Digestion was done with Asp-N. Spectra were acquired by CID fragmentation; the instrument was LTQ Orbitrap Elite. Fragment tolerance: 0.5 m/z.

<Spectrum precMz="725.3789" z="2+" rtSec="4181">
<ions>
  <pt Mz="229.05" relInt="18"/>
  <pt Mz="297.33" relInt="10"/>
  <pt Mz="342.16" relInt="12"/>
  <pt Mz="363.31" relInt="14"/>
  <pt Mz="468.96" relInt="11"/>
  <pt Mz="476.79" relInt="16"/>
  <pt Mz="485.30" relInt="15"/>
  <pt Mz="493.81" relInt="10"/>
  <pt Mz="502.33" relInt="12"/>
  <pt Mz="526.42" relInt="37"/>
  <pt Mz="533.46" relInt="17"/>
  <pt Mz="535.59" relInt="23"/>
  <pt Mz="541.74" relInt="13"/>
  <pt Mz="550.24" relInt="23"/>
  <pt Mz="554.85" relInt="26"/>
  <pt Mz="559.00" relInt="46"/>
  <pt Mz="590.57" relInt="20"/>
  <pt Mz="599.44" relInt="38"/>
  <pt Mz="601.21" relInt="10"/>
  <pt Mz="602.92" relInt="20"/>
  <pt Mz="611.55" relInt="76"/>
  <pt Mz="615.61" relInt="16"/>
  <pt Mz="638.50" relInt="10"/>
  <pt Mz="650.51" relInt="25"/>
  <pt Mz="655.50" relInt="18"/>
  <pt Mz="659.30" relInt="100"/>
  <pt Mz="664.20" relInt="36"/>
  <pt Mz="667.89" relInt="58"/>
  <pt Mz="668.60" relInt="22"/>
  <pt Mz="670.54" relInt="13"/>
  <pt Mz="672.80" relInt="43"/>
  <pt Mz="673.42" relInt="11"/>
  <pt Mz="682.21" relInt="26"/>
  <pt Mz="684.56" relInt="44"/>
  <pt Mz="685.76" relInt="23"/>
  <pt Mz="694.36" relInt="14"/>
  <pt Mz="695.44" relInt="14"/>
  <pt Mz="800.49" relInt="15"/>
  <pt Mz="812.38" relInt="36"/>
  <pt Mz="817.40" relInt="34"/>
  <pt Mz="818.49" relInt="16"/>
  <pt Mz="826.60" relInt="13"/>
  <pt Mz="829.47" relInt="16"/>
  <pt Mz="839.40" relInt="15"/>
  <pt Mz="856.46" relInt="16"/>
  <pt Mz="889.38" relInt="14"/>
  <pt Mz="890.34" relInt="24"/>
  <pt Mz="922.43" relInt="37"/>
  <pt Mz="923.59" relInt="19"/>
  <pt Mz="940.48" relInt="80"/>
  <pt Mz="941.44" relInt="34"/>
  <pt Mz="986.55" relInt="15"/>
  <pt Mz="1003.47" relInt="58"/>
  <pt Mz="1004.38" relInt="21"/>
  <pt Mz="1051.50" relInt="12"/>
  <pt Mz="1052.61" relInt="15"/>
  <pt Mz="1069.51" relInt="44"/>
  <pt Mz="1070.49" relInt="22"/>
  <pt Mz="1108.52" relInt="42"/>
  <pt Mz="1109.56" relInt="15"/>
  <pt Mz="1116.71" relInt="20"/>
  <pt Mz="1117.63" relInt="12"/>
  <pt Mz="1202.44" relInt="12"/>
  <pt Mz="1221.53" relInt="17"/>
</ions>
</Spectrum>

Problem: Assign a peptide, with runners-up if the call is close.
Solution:
1) DILWRQKEQFS (confidence 99%)

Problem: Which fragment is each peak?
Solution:
229.05,b2
342.16,b3
554.85,y8++
599.44,b9++
611.55,y9++
667.89,y10++
672.80,b10++
812.38,b6
922.43,y7
923.59,y7 13C
940.48,b7
941.44,b7 13C
1051.50,b8-H2O
1052.61,b8-NH3
1069.51,b8
1070.49,b8 13C
1108.52,y8
1109.56,y8 13C
1221.53,y9

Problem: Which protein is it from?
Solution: Probable asparagine synthetase [glutamine-hydrolyzing] (asn1, P78753), residues 459 to 469.

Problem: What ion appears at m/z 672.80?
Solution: The peak at m/z 672.80 belongs to b10++, i.e. the first 10 residues (DILWRQKEQF), charge 2+.